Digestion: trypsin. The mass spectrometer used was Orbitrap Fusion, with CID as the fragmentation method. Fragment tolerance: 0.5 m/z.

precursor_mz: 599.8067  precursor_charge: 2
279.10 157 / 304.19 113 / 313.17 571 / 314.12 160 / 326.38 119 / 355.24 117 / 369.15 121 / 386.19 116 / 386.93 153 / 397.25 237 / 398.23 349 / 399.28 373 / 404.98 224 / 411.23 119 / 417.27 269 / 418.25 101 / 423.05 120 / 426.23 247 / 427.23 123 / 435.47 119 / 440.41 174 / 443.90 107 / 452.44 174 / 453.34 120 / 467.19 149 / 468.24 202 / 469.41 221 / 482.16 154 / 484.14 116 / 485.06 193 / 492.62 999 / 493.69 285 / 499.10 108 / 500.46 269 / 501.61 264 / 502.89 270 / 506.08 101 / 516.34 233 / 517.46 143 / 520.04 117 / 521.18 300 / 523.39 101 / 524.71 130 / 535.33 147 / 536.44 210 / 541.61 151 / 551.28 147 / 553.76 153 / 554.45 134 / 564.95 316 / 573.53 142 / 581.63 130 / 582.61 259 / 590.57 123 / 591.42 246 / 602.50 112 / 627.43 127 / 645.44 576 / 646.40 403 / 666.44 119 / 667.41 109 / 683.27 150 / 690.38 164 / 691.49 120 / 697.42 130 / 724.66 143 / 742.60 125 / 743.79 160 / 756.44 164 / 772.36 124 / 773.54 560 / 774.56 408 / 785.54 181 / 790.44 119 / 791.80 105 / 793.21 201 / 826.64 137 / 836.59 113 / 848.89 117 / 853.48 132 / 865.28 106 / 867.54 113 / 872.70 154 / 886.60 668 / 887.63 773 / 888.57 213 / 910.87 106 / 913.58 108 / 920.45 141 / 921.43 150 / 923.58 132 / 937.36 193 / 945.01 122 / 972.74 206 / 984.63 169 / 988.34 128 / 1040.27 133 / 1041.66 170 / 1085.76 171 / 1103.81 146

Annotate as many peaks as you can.
304.19 y2 +ER | 417.27 y3 +L | 516.34 y4 +V | 645.44 y5 +E | 773.54 y6 +Q | 886.60 y7 +L | 313.17 b3 +[Gln->pyro-Glu]-QSN | 426.23 b4 +L | 683.27 b6 +QE | 399.28 y3-18 | 627.43 y5-18 | 756.44 y6-17 | 398.23 a4 | 418.25 y3 13C

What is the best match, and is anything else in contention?
#1 [Gln->pyro-Glu]-QSNLQEVLER: 99%

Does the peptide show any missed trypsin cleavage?
No, none.

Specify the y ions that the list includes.
y2, y3, y4, y5, y6 and y7.